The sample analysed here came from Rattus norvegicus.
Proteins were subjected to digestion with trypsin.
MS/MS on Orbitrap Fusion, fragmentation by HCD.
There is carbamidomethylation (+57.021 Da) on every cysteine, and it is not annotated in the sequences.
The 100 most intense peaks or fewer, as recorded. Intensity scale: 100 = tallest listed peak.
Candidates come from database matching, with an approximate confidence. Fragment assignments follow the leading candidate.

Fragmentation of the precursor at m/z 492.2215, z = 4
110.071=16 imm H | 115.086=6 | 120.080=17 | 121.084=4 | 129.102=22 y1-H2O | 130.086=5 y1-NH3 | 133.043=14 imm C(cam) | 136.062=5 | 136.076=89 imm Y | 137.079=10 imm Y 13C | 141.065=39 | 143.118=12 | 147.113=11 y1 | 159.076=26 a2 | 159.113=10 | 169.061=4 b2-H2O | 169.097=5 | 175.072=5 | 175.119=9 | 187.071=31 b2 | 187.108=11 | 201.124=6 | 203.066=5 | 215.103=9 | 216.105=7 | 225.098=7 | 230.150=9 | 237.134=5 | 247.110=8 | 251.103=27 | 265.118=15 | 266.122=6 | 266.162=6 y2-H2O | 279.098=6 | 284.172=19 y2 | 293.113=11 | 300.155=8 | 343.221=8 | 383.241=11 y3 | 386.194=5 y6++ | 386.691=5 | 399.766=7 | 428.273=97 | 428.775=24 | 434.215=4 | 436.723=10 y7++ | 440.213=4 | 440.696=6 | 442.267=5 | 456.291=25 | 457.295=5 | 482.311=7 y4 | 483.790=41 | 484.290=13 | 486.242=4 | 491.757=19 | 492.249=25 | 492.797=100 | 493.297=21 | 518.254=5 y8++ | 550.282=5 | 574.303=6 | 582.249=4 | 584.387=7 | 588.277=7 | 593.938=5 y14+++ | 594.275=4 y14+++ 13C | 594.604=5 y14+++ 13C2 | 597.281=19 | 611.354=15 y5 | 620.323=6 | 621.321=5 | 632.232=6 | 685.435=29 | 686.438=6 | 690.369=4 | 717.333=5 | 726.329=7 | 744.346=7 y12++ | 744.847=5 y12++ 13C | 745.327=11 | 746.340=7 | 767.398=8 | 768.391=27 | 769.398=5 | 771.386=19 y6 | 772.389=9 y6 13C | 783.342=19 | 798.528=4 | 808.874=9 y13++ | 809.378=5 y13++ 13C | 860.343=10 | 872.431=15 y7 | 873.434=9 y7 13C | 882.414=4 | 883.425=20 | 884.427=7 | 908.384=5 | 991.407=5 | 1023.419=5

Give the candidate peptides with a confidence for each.
ADYESHN[+0.9840]LYTCEVVHK (confidence 0.90)